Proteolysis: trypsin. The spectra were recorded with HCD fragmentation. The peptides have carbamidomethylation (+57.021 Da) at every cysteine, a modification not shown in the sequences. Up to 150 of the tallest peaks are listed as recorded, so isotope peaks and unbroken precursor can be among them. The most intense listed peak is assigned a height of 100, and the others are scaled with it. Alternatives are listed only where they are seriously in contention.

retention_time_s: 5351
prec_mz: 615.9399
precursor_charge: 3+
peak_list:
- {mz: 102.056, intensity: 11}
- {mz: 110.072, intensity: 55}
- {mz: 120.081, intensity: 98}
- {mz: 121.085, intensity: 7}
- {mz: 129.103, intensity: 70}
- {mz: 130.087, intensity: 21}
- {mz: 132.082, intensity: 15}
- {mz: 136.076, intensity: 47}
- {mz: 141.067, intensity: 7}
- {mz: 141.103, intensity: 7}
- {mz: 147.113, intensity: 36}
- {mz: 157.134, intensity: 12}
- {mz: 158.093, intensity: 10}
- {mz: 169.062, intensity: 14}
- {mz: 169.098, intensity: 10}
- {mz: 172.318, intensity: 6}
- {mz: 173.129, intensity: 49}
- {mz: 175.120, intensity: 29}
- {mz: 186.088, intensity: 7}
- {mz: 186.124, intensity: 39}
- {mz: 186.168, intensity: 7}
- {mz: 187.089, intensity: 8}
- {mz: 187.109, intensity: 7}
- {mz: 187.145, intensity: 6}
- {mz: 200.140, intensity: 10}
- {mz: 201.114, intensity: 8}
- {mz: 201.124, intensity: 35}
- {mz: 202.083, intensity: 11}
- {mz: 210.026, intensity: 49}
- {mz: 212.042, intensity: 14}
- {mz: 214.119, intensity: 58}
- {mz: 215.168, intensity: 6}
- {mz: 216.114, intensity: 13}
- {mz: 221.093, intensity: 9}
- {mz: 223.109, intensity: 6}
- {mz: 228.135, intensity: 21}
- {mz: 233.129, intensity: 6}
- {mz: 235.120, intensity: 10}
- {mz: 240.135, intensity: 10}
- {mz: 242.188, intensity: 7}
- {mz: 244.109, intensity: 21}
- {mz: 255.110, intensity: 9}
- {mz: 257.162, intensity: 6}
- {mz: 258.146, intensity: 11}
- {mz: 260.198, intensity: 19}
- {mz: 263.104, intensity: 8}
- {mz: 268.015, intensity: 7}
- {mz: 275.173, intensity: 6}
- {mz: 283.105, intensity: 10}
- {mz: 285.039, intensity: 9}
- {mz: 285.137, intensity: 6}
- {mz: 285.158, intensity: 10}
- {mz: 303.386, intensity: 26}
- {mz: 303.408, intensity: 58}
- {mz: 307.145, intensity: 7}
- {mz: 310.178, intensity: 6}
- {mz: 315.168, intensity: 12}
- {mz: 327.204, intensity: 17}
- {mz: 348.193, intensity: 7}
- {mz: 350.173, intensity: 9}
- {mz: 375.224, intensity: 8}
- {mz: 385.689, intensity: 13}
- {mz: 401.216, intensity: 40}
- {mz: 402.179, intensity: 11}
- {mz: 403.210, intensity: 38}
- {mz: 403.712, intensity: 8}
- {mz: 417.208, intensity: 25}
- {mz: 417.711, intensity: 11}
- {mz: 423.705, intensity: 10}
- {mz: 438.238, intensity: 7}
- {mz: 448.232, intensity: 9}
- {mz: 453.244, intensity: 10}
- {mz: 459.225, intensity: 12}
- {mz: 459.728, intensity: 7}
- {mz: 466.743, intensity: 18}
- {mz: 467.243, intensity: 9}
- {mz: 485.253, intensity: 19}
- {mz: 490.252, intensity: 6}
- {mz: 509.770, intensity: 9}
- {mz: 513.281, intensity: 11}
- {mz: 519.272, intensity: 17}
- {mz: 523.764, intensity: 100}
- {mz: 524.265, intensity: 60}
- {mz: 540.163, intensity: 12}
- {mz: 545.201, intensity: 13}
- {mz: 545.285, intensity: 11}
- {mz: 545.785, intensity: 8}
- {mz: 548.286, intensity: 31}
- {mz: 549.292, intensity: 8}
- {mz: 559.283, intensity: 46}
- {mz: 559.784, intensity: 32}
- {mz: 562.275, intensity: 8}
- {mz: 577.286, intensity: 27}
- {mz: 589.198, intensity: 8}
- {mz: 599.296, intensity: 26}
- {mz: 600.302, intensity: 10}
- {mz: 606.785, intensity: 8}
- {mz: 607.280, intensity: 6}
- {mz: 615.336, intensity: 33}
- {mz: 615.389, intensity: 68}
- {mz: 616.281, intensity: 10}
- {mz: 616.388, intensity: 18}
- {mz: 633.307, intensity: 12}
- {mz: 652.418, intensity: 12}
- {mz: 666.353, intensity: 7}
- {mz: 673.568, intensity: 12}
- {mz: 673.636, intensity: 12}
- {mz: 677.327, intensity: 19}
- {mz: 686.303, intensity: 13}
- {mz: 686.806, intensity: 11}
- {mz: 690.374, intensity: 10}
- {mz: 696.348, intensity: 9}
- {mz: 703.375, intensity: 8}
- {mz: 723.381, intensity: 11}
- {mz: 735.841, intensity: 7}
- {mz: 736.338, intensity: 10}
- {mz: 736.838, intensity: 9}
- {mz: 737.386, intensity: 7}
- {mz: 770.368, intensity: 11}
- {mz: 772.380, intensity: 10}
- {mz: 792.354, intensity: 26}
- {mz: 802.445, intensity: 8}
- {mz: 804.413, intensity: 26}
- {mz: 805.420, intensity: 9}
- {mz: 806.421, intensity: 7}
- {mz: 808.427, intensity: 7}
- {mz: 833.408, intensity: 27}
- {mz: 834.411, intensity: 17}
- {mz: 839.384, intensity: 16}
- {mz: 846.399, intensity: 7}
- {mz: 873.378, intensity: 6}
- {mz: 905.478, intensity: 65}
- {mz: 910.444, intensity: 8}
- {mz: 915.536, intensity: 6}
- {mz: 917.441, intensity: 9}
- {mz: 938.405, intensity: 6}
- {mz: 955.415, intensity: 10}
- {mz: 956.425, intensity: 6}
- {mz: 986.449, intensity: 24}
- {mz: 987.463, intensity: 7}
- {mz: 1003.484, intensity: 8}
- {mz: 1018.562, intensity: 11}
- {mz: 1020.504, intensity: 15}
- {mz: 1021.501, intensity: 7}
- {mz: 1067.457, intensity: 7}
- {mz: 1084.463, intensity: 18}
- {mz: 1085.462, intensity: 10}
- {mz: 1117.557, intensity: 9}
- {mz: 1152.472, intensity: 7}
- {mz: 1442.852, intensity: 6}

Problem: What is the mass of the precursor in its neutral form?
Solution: 1844.798 Da = 3 × (m/z − 1.00728).

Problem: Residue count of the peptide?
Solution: Its length is 16 residues.

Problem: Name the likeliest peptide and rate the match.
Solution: EGGGFDAKEYDEFPER (99%)

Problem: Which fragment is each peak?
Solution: 175.120: y1; 401.216: y3; 201.114: y3(2+); 548.286: y4; 677.327: y5; 792.354: y6; 955.415: y7; 1084.463: y8; 606.785: y9(2+); 158.093: y1-17; 169.062: b2-18; 283.105: b4-18; 545.201: b6-18; 873.378: b9-18; 102.056: a1; 120.081: immonium F; 136.076: immonium Y; 121.085: immonium F+i; 549.292: y4+i; 956.425: y7+i; 1085.462: y8+i
Apparently also in the isolation window: NVLPAAVEQYK [z=2] - 147.113: y1; 214.119: b2; 310.178: y2; 327.204: b3; 438.238: y3; 666.353: y5; 737.386: y6; 808.427: y7; 905.478: y8; 1018.562: y9